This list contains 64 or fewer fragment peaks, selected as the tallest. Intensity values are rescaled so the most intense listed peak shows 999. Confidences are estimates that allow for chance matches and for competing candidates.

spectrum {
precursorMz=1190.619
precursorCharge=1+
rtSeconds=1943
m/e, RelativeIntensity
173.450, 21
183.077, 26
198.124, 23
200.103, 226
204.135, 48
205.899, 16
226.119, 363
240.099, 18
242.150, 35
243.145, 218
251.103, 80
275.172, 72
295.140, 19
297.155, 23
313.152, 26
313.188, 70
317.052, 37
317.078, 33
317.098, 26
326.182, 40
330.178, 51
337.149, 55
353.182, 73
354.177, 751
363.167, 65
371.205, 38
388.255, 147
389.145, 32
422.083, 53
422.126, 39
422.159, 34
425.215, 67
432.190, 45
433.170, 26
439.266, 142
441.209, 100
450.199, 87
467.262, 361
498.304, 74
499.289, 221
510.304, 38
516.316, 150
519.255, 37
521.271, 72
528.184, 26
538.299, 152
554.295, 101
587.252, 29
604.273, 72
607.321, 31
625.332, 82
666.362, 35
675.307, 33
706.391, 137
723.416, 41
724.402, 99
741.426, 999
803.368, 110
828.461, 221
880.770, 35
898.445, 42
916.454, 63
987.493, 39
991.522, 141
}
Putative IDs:
* AQYSPQQLAGK	99%
Modified residues: none | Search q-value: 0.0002 | Taxon: Homo sapiens | Residues whose order the peaks leave open: A1-Q2, P5-Q6, G10-K11
Labelled peaks: 741.426 (y7), 354.177 (internal PQQ), 226.119 (internal PQ), 467.262 (internal PQQL), 200.103 (b2), 499.289 (y5-NH3), 828.461 (y8), 538.299 (internal PQQLA), 516.316 (y5), 388.255 (y4), 991.522 (y9), 803.368 (b7), 441.209 (internal SPQQ), 724.402 (y7-NH3), 450.199 (b4), 251.103 (internal YS), 275.172 (y3), 313.188 (internal QLA), 363.167 (b3), 916.454 (b8), 204.135 (y2), 898.445 (b8-H2O), 987.493 (b9), 242.150 (internal QL), 675.307 (b6), 313.152 (internal SPQ), 198.124 (internal PQ-CO), 295.140 (internal SPQ-H2O)

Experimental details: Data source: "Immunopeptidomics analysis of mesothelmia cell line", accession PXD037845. Sampled organism(s): Homo sapiens. Digestion: none; peptides measured without protease treatment. Spectra were acquired on Orbitrap Fusion.